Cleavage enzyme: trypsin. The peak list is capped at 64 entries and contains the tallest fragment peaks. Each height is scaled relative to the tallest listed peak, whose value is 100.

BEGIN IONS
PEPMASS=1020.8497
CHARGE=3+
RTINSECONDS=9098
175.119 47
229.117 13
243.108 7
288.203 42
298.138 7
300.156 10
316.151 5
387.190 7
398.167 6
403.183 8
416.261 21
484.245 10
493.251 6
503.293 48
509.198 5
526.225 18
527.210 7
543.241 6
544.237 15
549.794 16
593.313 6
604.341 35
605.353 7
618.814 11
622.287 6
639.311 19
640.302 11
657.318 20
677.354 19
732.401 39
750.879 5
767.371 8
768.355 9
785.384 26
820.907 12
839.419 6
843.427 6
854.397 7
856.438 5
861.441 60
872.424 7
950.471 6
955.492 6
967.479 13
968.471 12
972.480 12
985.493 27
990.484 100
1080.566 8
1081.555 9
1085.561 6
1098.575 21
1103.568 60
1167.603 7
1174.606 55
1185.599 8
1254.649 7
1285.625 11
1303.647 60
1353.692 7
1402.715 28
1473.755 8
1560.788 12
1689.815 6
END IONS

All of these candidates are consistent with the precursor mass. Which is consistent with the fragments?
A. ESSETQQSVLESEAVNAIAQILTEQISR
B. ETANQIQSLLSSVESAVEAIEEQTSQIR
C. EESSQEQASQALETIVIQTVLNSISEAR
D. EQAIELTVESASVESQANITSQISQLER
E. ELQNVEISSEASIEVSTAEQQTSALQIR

Option B. Match counts for b and y ions: 2 for A, 20 for B, 1 for C, 1 for D and 4 for E.

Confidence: almost certain
Peak identities: 175.12 (y(1)), 288.20 (y(2)), 416.26 (y(3)), 503.29 (y(4)), 604.34 (y(5)), 732.40 (y(6)), 861.44 (y(7)), 990.48 (y(8)), 1103.57 (y(9)), 1174.61 (y(10)), 1303.65 (y(11)), 1402.72 (y(12)), 1473.76 (y(13)), 1560.79 (y(14)), 1689.82 (y(15)), 544.24 (b(5)), 657.32 (b(6)), 785.38 (b(7)), 985.49 (b(9)), 1098.58 (b(10)), 843.43 (y(7)-H2O), 972.48 (y(8)-H2O), 1085.56 (y(9)-H2O), 1285.63 (y(11)-H2O), 398.17 (b(4)-H2O), 526.23 (b(5)-H2O), 527.21 (b(5)-NH3), 639.31 (b(6)-H2O), 767.37 (b(7)-H2O), 768.36 (b(7)-NH3), 854.40 (b(8)-H2O), 967.48 (b(9)-H2O), 968.47 (b(9)-NH3), 1080.57 (b(10)-H2O), 1081.56 (b(10)-NH3), 1167.60 (b(11)-H2O), 1353.69 (b(13)-H2O), 229.12 (internal-VE), 243.11 (internal-NQ), 298.14 (internal-SVE-H2O), 300.16 (internal-AVE), 316.15 (internal-SVE), 387.19 (internal-VESA), 403.18 (internal-SSVE)